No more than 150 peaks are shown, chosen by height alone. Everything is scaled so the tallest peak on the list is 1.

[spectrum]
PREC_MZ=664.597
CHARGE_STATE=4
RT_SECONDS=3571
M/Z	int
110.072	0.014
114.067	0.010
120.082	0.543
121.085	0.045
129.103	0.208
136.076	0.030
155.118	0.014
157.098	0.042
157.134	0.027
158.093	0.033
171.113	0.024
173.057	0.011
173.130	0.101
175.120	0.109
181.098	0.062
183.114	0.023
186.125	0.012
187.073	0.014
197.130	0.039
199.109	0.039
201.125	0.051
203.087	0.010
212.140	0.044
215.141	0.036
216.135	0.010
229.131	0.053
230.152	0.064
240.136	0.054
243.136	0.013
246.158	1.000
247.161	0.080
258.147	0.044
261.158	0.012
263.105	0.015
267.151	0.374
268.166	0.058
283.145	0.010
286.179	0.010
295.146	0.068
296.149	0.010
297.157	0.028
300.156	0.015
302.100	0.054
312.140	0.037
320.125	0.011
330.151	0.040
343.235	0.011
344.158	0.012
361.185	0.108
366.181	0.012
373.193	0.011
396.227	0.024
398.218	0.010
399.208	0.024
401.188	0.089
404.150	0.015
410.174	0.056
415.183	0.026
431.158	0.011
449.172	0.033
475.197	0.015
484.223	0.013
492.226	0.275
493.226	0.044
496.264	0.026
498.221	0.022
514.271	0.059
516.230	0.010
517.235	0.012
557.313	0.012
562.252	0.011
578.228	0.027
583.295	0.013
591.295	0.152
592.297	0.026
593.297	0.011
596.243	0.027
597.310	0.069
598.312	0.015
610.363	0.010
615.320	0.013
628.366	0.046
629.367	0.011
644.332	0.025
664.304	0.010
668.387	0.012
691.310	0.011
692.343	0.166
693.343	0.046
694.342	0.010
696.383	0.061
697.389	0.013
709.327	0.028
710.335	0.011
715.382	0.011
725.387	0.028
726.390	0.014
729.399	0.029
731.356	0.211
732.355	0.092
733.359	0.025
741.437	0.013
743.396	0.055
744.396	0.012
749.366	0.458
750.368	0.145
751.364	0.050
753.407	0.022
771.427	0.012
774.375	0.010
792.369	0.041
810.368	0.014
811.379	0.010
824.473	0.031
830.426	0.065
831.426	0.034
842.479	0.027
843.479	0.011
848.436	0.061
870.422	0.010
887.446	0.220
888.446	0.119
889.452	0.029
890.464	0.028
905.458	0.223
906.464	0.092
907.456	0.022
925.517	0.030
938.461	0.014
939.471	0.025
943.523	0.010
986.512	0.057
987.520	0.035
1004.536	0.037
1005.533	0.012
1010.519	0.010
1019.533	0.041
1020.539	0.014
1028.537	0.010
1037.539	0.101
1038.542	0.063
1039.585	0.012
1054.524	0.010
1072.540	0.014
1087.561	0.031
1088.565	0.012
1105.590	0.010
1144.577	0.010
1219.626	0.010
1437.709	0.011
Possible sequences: {"FFDGELTKVPTMALTVGVGTVMDAR": "confident"}
Formula: C118H191N29O36S2 | Cleavages seen: 18 of 24 | From protein: Glucosamine-6-phosphate deaminase 1 (GNPDA1, P46926) | Position in protein: 173-197 | Neutral mass: 2654.359 Da
Fragment ions:
| m/z | ion |
|---|---|
| 175.120 | y1 |
| 246.158 | y2 |
| 361.185 | y3 |
| 181.098 | y3²⁺ |
| 492.226 | y4 |
| 591.295 | y5 |
| 692.343 | y6 |
| 749.366 | y7 |
| 848.436 | y8 |
| 905.458 | y9 |
| 1004.536 | y10 |
| 295.146 | b2 |
| 410.174 | b3 |
| 596.243 | b5 |
| 709.327 | b6 |
| 810.368 | b7 |
| 938.461 | b8 |
| 1037.539 | b9 |
| 1437.709 | b13 |
| 158.093 | y1-NH3 |
| 229.131 | y2-NH3 |
| 344.158 | y3-NH3 |
| 475.197 | y4-NH3 |
| 731.356 | y7-H2O |
| 366.181 | y7-H2O²⁺ |
| 830.426 | y8-H2O |
| 887.446 | y9-H2O |
| 986.512 | y10-H2O |
| 1087.561 | y11-H2O |
| 578.228 | b5-H2O |
| 691.310 | b6-H2O |
| 792.369 | b7-H2O |
| 1019.533 | b9-H2O |
| 267.151 | a2 |
| 129.103 | int VG-CO |
| 157.098 | int VG |
| 171.113 | int PT-CO |
| 173.057 | int DG |
| 173.130 | int TV-CO |
| 183.114 | int TV-H2O |
| 187.073 | int GE |
| 197.130 | int VP |
| 199.109 | int PT |
| 201.125 | int TV |
| 203.087 | int MA |
| 212.140 | int TK-H2O |
| 215.141 | int LT |
| 230.152 | int TK |
| 240.136 | int TVG-H2O |
| 243.136 | int EL |
| 258.147 | int TVG |
| 263.105 | int FD |
| 268.166 | int ALT-H2O |
| 286.179 | int ALT |
| 300.156 | int GEL |
| 302.100 | int DGE |
| 312.140 | int PTM-H2O |
| 320.125 | int FDG |
| 330.151 | int PTM |
| 343.235 | int LTK |
| 401.188 | int PTMA |
| 415.183 | int DGEL |
| 449.172 | int FDGE |
| 514.271 | int PTMAL |
| 615.320 | int PTMALT |
| 120.082 | imm(F) |
| 121.085 | imm(F) 13C |
| 247.161 | y2 13C |
| 296.149 | b2 13C |
| 493.226 | y4 13C |
| 592.297 | y5 13C |
| 593.297 | y5 13C2 |
| 693.343 | y6 13C |
| 694.342 | y6 13C2 |
| 710.335 | b6 13C |
| 732.355 | y7-H2O 13C |
| 733.359 | y7-H2O 13C2 |
| 750.368 | y7 13C |
| 751.364 | y7 13C2 |
| 811.379 | b7 13C |
| 831.426 | y8-H2O 13C |
| 888.446 | y9-H2O 13C |
| 889.452 | y9-H2O 13C2 |
| 906.464 | y9 13C |
| 987.520 | y10-H2O 13C |
| 1005.533 | y10 13C |
| 1020.539 | b9-H2O 13C |
| 1038.542 | b9 13C |
| 1088.565 | y11-H2O 13C |

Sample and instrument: Biological source: Homo sapiens. Enzymatic digestion was performed using trypsin. Ion dissociation was performed by HCD.